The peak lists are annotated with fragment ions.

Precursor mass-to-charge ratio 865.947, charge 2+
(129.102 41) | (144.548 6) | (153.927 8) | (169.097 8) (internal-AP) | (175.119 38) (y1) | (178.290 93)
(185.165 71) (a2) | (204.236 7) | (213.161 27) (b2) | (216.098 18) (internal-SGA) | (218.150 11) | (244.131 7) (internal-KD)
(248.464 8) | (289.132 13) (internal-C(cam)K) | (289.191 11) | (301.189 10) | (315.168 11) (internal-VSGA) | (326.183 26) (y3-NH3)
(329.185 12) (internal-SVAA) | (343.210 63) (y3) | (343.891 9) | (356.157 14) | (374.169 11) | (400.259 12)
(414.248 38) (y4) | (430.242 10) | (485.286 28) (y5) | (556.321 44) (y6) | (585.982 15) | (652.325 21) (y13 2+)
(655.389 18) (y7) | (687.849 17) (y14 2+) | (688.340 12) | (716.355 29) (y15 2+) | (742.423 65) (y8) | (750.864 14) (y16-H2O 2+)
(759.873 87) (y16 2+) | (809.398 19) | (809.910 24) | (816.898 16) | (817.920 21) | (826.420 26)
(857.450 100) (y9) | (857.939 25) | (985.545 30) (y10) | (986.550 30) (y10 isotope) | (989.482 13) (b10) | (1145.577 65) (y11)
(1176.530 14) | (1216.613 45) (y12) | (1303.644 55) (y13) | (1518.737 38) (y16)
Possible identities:
* LVSGASAC(cam)KDSVAAAPAR 99%
PTMs: carbamidomethylation on C8 | Monoisotopic mass: 1729.8781 Da | Intensity explained: 71% | Species: Mus musculus | Observed mass: 1729.879 Da

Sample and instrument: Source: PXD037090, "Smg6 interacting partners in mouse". Material from Mus musculus was analysed. The study asks how the NMD endonuclease SMG6 acts in male germ cells and whether it links to the chromatoid body and the piRNA pathway. Testis lysates from adult mice were immunoprecipitated with anti-SMG6, anti-SMG7 or rabbit IgG control, and the bound proteins were identified by mass spectrometry. Adult mouse testis lysate in nondenaturing buffer; IP with anti-SMG6, anti-SMG7 or rabbit IgG on Dynabeads Protein G; washed; nanoLC (C18, 30 min gradient) Orbitrap MS with HCD data-dependent acquisition. Enzymatic digestion was performed using trypsin. Instrument: LTQ Orbitrap Elite, HCD.